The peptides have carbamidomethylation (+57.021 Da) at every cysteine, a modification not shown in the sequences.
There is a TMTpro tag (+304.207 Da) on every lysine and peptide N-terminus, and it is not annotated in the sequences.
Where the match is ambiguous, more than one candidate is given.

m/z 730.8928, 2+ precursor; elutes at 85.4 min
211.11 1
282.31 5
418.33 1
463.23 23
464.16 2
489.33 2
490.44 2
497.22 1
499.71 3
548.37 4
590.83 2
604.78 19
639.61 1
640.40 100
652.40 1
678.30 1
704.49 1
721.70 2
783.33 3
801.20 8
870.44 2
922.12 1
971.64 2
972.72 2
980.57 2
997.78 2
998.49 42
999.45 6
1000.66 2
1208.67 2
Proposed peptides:
1. AYLMSQPLAY (confidence 0.99)
Mods: only the fixed ones; Precursor mass error: +0.3 ppm; Share of listed intensity explained: 33%; Bonds covered: 5 of 9; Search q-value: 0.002; Species: Mus musculus; Specificity: one end was not made by the enzyme; Order taken from the database: A1-L3, P7-L8, A9-Y10
Fragment matches:
y4: 463.23
y4 13C: 464.16
b3: 652.40
b4: 783.33
b5: 870.44
b6: 998.49
b6 13C: 999.45
b8: 1208.67

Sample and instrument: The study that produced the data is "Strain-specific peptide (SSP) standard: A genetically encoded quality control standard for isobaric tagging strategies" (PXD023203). Organism(s): Mus musculus. Mouse liver proteins digested with trypsin, peptides labelled with TMTpro 16-plex, pooled 1:1 across channels, C18 SPE; Orbitrap Eclipse LC-MS with hrMS2, SPS-MS3 or RTS-MS3 acquisition, with or without FAIMS. The digest was prepared with trypsin. MS2 spectra: CID, acquired on Orbitrap Eclipse. MS2 resolution: low (0.5 m/z tolerance).